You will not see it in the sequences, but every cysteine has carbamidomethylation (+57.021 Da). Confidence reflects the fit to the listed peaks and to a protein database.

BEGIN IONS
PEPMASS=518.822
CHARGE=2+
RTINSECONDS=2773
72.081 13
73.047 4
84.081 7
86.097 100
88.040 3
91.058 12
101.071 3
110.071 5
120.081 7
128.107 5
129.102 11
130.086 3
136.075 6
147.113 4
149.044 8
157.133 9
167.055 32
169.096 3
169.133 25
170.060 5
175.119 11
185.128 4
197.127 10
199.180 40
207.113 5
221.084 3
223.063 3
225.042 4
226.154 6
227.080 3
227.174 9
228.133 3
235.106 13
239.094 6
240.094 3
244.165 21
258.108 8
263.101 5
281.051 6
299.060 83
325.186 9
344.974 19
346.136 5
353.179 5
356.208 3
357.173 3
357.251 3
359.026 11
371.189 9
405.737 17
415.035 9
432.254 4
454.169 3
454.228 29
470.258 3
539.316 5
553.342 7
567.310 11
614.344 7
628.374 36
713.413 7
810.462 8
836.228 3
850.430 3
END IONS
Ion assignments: {"147.113": "y1 +K", "244.165": "y2 +P", "357.251": "y3 +I", "614.344": "y5 +QE", "713.413": "y6 +V", "810.462": "y7 +P", "405.737": "y7 2+", "227.174": "b2 +IL", "129.102": "y1-H2O", "130.086": "y1-NH3", "226.154": "y2-H2O", "199.180": "a2", "325.186": "int PVQ", "353.179": "int QEI-H2O", "357.173": "int VQE", "371.189": "int QEI", "454.228": "int PVQE", "470.258": "int VQEI", "567.310": "int PVQEI", "72.081": "Imm-V", "84.081": "Imm-K-NH3", "86.097": "Imm-L/I", "101.071": "Imm-Q"}
Ranked matches:
* ILPVQEIPK - secure, 99%
Modifications: none | Calculated monoisotopic mass: 1035.6328 Da | Cleavages seen: 6 of 8 | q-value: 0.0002 | Protein: Phosphoglycerate kinase (pgk, A0A0K2G913) | Protein positions: 284-292 | Measured neutral mass: 1035.629 Da | Residues whose order the peaks leave open: Q5-E6

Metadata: Sample organism: Nitrospira moscoviensis. Experimental condition: run type: fraction series; strain: M-1; genome: NZ_CP011801.1; material: cells; medium: NOB mineral salts medium with nitrite; setting: membrane bioreactor, steady state; extract: soluble protein fraction, high pH reversed-phase fractionated; fraction: high pH fraction 5. Cleavage enzyme: trypsin. Data were collected on Q Exactive.